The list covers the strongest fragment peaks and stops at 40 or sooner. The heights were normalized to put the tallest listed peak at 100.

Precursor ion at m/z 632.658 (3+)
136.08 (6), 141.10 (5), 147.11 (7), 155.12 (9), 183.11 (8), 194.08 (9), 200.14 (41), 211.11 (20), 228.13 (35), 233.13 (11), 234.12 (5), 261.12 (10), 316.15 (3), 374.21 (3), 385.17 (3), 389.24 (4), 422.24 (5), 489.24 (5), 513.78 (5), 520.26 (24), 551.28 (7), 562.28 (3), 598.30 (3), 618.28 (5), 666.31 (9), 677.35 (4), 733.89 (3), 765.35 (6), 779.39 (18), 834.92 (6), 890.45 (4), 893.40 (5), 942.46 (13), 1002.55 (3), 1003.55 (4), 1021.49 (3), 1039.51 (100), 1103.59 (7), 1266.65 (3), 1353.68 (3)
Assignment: NISDLSYTDQKEILEK, probability 0.99
Modified residues: none
Theoretical neutral mass: 1894.9524 Da
Share of listed intensity explained: 35%
Backbone bonds with an ion: 8 of 15
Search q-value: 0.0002
Protein's organism: Plasmodium falciparum
Precursor neutral mass: 1894.952 Da
Annotation: 136.08 is Y immonium | 147.11 is y1+ | 200.14 is a2+ | 211.11 is b2-NH3+ | 228.13 is b2+ | 316.15 is int(ISD) | 389.24 is y3+ | 677.35 is y11++ | 733.89 is y12++ | 834.92 is y14++ | 1002.55 is y8+ | 1003.55 is y8+ iso1 | 1103.59 is y9+ | 1266.65 is y10+ | 1353.68 is y11+

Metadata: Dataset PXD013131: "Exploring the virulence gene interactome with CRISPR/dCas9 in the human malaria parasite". Organism of origin: Plasmodium falciparum 3D7. Sample details: strain: 3D7. Proteolysis was carried out with trypsin. Mass spectrometer: Q Exactive HF-X. Fragmentation method: HCD.